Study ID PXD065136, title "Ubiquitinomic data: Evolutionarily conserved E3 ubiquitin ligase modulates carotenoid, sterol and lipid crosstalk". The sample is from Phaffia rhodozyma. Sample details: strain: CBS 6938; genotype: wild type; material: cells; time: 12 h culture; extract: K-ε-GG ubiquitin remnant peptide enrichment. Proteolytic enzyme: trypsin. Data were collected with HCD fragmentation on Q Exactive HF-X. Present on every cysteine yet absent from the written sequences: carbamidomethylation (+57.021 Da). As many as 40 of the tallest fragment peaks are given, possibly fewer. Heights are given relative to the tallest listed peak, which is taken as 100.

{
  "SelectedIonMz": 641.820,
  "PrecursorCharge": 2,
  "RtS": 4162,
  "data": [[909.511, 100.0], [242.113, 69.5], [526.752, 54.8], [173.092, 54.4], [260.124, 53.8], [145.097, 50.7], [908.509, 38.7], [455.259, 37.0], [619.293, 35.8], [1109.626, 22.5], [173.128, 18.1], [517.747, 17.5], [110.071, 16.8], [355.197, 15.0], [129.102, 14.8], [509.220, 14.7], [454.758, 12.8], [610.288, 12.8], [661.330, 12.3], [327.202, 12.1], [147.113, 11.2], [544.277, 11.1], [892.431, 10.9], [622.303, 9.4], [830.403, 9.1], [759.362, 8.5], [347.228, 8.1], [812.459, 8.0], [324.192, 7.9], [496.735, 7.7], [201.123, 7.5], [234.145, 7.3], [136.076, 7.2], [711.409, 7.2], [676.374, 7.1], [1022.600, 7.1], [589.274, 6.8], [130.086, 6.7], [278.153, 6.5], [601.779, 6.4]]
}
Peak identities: y1 +K (147.113); y2 +M (278.153); y4 +AC (509.220); y5 +I (622.303); y6 +H (759.362); y7 +A (830.403); b3 +(-17.03)-QLV (324.192); b6 +EAH (661.330); y1-H2O (129.102); y1-NH3 (130.086); immonium H (110.071)
ID: (-17.03)-QLVEAHIACMK - fairly high
Protein: Cox17-domain-containing protein (A0A0F7SF25) | Taxon: Phaffia rhodozyma | Precursor neutral mass: 1281.625 Da